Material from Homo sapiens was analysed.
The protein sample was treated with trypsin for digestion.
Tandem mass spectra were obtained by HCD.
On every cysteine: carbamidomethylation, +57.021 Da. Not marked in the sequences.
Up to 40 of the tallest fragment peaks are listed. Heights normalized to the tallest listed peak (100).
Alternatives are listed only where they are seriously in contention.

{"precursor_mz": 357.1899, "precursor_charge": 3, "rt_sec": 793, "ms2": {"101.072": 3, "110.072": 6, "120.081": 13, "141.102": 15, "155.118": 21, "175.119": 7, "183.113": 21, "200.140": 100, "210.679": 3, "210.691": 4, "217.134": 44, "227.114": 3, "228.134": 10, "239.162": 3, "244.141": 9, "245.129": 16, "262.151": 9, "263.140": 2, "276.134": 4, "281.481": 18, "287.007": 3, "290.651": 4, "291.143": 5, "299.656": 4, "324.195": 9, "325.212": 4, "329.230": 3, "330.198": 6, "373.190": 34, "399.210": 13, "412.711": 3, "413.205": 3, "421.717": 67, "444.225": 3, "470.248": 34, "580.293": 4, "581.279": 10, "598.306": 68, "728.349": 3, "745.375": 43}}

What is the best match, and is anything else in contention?
#1 NIPFQAHSR [secure]

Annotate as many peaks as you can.
immonium Q	101.072
immonium H	110.072
immonium F	120.081
y1	175.119
a2	200.140
PF-CO internal	217.134
y4-NH3(2+)	227.114
b2	228.134
y2-H2O	244.141
PF internal	245.129
y2	262.151
FQ internal	276.134
y7(3+)	281.481
y5-H2O(2+)	290.651
y5-NH3(2+)	291.143
y5(2+)	299.656
y6(2+)	373.190
y3	399.210
y7-H2O(2+)	412.711
y7-NH3(2+)	413.205
y7(2+)	421.717
PFQA internal	444.225
y4	470.248
y5-H2O	580.293
y5-NH3	581.279
y5	598.306
y6-NH3	728.349
y6	745.375